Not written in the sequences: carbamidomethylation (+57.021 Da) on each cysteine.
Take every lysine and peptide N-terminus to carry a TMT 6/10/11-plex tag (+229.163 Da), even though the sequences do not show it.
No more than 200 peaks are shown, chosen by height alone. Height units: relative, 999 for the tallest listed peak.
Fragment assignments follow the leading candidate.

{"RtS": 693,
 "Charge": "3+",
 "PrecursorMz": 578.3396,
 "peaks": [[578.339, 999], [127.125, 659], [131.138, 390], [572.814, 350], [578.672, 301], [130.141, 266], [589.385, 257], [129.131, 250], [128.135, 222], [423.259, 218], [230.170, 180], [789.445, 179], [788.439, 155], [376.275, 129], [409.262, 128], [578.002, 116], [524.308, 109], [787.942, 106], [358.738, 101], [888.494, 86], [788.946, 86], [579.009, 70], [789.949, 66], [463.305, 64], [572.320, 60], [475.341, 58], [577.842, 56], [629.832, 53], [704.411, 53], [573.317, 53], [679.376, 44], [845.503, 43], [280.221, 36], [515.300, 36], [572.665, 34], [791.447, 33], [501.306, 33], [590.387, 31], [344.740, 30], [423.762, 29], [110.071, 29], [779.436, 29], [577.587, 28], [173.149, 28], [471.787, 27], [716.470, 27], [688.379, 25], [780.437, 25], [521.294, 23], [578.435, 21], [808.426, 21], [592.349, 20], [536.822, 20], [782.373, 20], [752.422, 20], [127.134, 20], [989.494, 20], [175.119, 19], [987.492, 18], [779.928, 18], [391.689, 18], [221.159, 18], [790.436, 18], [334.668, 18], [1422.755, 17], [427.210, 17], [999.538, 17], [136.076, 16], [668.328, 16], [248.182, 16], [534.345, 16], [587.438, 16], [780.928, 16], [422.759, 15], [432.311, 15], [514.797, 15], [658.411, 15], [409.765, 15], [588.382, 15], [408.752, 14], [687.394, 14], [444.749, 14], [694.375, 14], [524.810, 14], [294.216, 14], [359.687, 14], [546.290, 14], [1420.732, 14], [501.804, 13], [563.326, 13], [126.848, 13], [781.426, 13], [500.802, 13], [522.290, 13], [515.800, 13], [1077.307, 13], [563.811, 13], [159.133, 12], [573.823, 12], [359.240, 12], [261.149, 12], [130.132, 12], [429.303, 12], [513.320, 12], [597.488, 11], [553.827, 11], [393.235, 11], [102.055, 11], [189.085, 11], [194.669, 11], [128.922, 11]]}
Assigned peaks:
immonium E 102.055
reporter 127.125
reporter 127.134
reporter 128.135
reporter 129.131
reporter 130.132
reporter 130.141
reporter 131.138
cleaved tag 230.170
b1^2 294.216
b2^2 358.738
b2^2+i 359.240
y1 376.275
b3^2 423.259
b3^2+i 423.762
y6^2 444.749
b4^2 471.787
y2 475.341
b5^2 515.300
b5^2+i 515.800
b6-H2O^2 563.811
prec-NH3^3 572.665
b6^2 572.814
b6^2+i 573.317
b6^2+2i 573.823
prec^3 578.339
prec^3+i 578.672
prec^3+2i 579.009
y3 589.385
y3+i 590.387
b7^2 629.832
b8^2 679.376
y4-NH3 687.394
y4 704.411
b2 716.470
y5 791.447
b3 845.503
y6 888.494
y7-H2O 999.538
Top candidate: KEEPSN[Deamidated]NVK, probability 98%
Modified residues: deamidation on N6
Share of listed intensity explained: 70%
Cleavages seen: 8 of 8
Neutral mass: 1731.997 Da
Residues whose order the peaks leave open: none

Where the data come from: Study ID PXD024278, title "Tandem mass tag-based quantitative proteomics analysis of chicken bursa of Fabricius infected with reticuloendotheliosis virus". The sample analysed here came from Gallus gallus. Cleaved with trypsin. Acquired on Q Exactive Plus with HCD.